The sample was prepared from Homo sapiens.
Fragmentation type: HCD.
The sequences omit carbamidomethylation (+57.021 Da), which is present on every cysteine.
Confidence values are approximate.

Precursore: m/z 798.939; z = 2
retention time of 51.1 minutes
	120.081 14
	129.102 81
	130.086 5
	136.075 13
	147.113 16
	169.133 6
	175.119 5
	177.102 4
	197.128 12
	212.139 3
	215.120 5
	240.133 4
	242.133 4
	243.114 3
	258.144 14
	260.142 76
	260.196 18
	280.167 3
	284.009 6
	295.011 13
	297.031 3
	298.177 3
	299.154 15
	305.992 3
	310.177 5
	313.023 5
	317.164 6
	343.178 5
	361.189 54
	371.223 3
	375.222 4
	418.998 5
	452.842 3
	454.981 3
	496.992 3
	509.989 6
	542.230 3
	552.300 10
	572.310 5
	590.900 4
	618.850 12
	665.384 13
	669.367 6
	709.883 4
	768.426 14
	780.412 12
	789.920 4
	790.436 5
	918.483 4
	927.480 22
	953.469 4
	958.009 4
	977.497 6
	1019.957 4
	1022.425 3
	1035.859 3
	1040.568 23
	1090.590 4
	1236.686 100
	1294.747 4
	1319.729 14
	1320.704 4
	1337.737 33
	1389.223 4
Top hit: MKTPVLFDIYEIK
ID confidence: firm
Close rivals: none close
Mods: none | Chemical formula: C76H121N15O20S | Matched intensity: 75% | Bond coverage: 9 of 12 | Protein's organism: Homo sapiens
Annotation:
120.081 → imm F
129.102 → y1-H2O
130.086 → y1-NH3
136.075 → imm Y
147.113 → y1
169.133 → internal-PV-CO
197.128 → internal-PV
242.133 → b2-H2O
243.114 → b2-NH3
260.142 → b2
260.196 → y2
280.167 → internal-TPV-H2O
298.177 → internal-TPV
343.178 → b3-H2O
361.189 → b3
552.300 → y4
572.310 → internal-PVLFD
618.850 → y10^2
665.384 → y5
669.367 → y11^2
780.412 → y6
927.480 → y7
1040.568 → y8
1236.686 → y10
1319.729 → y11-H2O
1320.704 → y11-NH3
1337.737 → y11